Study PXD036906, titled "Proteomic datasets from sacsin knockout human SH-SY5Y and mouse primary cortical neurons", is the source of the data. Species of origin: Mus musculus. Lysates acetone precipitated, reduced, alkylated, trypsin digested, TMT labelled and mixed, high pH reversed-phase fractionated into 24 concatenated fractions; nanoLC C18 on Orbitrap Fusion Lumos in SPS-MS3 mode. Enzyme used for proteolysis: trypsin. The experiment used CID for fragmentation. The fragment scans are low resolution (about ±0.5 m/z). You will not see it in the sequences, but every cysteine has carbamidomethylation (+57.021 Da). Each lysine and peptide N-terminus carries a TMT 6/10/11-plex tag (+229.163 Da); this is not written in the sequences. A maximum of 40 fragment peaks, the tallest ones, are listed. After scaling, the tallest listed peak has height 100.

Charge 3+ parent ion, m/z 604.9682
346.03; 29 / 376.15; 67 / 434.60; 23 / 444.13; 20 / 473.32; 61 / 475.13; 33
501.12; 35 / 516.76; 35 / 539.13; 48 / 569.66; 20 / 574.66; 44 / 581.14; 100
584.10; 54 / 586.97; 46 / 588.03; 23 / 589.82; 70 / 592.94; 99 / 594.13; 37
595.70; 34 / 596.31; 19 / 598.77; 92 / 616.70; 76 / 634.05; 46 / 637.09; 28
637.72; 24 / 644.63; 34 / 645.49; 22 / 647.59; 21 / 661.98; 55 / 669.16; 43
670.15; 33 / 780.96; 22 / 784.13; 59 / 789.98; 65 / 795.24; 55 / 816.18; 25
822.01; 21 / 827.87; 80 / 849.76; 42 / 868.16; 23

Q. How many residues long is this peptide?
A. Residue count: 14.

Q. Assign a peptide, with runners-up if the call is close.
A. SLAPAFESFCQGNR
Estimated probability: 0.99
Also possible: nothing close

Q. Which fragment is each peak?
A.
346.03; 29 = y3 / 376.15; 67 = unknown / 434.60; 23 = y7²⁺ / 444.13; 20 = unknown / 473.32; 61 = b7²⁺ / 475.13; 33 = unknown
501.12; 35 = b3 / 516.76; 35 = b8²⁺ / 539.13; 48 = unknown / 569.66; 20 = unknown / 574.66; 44 = unknown / 581.14; 100 = unknown
584.10; 54 = unknown / 586.97; 46 = unknown / 588.03; 23 = unknown / 589.82; 70 = unknown / 592.94; 99 = unknown / 594.13; 37 = unknown
595.70; 34 = unknown / 596.31; 19 = unknown / 598.77; 92 = unknown / 616.70; 76 = unknown / 634.05; 46 = y5 / 637.09; 28 = unknown
637.72; 24 = unknown / 644.63; 34 = unknown / 645.49; 22 = unknown / 647.59; 21 = y11-H2O²⁺ / 661.98; 55 = unknown / 669.16; 43 = b5
670.15; 33 = unknown / 780.96; 22 = y6 / 784.13; 59 = unknown / 789.98; 65 = unknown / 795.24; 55 = unknown / 816.18; 25 = b6
822.01; 21 = unknown / 827.87; 80 = unknown / 849.76; 42 = unknown / 868.16; 23 = y7

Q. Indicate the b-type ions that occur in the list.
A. b3, b5, b6, b7 and b8.

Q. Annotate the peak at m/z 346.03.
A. The m/z 346.03 peak is y3, meaning the last 3 residues (GNR), charge 1+.